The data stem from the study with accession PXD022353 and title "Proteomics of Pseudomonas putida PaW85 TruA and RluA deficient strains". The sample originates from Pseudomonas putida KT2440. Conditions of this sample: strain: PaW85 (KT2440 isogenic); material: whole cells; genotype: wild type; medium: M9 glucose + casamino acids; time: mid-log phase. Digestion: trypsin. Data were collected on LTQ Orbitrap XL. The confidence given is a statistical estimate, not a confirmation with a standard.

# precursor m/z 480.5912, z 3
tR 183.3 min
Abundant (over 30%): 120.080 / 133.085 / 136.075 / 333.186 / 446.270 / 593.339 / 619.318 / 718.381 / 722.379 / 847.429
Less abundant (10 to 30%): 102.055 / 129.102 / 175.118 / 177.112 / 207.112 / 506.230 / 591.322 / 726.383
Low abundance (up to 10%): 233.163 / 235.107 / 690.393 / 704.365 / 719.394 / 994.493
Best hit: YRDALVEFLSAR
P(correct): 0.99
Lower-ranked matches: n/a
Chemical formula: C65H102N18O19; Calculated mass: 1438.7569 Da; Intensity explained: 82%; Bonds covered: 7 of 11; Organism: Pseudomonas putida; Neutral mass: 1438.752 Da; Order not shown by the fragments: Y1-A4, S10-A11
Interpreted peaks: y1 at 175.12; y3 at 333.19; y4 at 446.27; y5 at 593.34; y6 at 722.38; b4 at 506.23; b5 at 619.32; b6 at 718.38; b7 at 847.43; b8 at 994.49; y6-H2O at 704.37; a5 at 591.32; a6 at 690.39; immonium E at 102.06; immonium F at 120.08; immonium Y at 136.08